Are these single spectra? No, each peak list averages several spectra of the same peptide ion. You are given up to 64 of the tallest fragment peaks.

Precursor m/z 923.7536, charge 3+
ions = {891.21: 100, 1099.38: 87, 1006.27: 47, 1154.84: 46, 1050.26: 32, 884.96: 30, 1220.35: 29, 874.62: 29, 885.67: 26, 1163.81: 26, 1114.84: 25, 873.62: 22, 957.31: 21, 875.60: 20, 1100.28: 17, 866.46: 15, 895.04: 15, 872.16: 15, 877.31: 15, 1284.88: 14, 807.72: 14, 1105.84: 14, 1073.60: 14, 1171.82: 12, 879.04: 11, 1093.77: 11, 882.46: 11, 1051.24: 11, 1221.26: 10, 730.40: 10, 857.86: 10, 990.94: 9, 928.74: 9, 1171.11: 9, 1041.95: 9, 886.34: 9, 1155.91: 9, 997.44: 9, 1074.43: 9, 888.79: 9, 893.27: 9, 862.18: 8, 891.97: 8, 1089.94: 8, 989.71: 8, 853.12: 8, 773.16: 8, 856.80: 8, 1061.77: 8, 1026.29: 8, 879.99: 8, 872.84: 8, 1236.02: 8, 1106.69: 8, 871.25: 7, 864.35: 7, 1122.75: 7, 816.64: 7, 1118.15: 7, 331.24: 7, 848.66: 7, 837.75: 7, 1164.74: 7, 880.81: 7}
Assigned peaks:
mz,ion
864.35,y15++
1006.27,y18++
1099.38,y20++
1163.81,y21++
1220.35,y22++
1284.88,y23++
856.80,y23+++
895.04,y24+++
331.24,b3+
872.16,y16-H3PO4++
1050.26,y20-H3PO4++
1171.11,y22-H3PO4++
891.21,prec-H3PO4+++
Peptide: SNELEGEGINLS[Phospho]EQGGENITDLDKK, probability 50%; else SNELEGEGINLSEQGGENIT[Phospho]DLDKK, probability 40%
The site of the modification is ambiguous.

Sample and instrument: Material from Plasmodium falciparum was analysed. The experiment used CID for fragmentation. The fragment scans are low resolution (about ±0.5 m/z).